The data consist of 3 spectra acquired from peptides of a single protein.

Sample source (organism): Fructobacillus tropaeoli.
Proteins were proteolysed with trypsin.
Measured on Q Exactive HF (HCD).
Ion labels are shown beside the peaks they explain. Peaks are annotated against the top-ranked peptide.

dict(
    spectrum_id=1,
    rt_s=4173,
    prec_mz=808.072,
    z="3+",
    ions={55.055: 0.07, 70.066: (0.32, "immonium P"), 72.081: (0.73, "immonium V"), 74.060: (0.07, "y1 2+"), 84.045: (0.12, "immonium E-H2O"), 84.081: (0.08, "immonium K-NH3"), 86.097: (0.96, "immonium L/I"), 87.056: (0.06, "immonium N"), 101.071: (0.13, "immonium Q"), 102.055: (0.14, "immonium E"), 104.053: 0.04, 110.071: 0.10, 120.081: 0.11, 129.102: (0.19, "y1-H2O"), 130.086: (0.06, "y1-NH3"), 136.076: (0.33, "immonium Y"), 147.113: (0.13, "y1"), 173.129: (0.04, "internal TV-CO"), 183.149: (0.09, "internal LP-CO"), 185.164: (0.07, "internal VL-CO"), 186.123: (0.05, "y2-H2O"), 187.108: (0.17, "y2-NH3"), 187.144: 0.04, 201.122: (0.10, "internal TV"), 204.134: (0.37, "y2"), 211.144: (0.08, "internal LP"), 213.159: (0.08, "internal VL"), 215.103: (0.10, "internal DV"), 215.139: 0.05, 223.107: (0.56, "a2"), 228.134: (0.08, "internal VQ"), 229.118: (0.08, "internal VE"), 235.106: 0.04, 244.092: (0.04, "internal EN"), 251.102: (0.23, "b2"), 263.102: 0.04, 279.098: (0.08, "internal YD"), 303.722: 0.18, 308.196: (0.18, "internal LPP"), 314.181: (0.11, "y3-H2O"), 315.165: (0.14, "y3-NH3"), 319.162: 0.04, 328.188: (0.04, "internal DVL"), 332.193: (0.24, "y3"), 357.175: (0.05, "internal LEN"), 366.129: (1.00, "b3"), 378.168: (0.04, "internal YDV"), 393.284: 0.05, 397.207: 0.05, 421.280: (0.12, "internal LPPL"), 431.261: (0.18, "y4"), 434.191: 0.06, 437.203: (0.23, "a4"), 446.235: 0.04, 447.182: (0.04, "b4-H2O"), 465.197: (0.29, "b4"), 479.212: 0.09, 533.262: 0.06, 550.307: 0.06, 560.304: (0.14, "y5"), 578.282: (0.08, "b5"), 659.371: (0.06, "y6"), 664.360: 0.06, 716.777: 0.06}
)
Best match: SYDVLPPLLENYEETVEVQGK
P(correct): 0.99
Alternative assignments: none

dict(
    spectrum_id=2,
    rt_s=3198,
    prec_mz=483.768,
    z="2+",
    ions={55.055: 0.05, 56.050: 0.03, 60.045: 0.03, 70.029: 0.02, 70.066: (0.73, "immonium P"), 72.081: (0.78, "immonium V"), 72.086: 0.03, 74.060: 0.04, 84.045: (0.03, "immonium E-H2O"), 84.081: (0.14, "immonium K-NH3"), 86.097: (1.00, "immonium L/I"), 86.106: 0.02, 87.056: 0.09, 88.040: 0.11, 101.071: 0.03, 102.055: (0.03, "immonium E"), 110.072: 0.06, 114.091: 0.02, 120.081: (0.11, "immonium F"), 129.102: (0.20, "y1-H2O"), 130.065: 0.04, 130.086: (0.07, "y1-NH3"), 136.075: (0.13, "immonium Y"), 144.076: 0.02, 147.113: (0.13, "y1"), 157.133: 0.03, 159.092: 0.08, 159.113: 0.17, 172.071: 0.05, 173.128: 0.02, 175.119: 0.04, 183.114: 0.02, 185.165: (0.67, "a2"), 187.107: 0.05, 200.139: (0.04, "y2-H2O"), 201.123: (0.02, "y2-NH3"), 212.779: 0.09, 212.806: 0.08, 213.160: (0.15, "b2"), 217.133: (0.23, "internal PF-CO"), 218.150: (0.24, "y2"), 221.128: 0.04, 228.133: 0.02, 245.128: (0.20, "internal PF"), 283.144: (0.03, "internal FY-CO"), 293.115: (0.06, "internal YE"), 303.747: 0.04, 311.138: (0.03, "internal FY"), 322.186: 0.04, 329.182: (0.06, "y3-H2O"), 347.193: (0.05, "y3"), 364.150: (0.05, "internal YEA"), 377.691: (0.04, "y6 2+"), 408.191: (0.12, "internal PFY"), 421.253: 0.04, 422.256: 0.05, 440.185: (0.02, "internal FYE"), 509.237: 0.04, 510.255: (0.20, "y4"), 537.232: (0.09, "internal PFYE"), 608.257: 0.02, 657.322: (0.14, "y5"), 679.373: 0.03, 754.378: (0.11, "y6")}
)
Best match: VLPFYEAK
P(correct): 0.99
Alternative assignments: none

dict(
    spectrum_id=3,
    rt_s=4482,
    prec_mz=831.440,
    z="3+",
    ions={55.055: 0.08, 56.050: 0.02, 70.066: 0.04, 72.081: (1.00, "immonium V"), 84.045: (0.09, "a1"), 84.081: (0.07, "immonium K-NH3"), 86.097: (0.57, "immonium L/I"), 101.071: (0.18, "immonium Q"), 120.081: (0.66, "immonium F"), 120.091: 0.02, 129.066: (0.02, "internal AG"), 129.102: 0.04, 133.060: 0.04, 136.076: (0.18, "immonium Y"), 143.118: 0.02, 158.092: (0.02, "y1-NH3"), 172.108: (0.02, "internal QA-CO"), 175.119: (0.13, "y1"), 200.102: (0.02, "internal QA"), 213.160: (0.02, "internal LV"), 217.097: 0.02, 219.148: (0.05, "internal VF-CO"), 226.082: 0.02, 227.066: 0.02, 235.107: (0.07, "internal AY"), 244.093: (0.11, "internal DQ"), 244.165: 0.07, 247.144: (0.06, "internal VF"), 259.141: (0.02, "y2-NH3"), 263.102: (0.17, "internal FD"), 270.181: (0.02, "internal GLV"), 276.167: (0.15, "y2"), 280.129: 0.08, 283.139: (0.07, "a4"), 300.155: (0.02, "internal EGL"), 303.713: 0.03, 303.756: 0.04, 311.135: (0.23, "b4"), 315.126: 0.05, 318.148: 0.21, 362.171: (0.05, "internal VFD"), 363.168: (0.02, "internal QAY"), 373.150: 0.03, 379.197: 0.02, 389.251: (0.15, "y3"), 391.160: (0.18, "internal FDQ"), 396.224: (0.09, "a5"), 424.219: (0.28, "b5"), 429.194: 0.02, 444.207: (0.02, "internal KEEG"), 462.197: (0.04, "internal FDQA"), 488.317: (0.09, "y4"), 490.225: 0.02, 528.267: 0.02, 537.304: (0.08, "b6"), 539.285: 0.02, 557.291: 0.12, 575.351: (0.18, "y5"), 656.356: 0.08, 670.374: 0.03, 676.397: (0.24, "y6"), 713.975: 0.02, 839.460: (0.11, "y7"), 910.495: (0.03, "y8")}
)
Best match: [-17.0265]-QAGALLKEEGLVFDQAYTSVLTR
P(correct): 0.99
Alternative assignments: none

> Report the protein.
2,3-bisphosphoglycerate-dependent phosphoglycerate mutase (gpmA, A0A3F3HHC1).

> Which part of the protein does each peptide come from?
QAGALLKEEGLVFDQAYTSVLTR (38-60), SYDVLPPLLENYEETVEVQGK (116-136), VLPFYEAK (166-173).

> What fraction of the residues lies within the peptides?
Covered: 52 of 237 residues = 22%.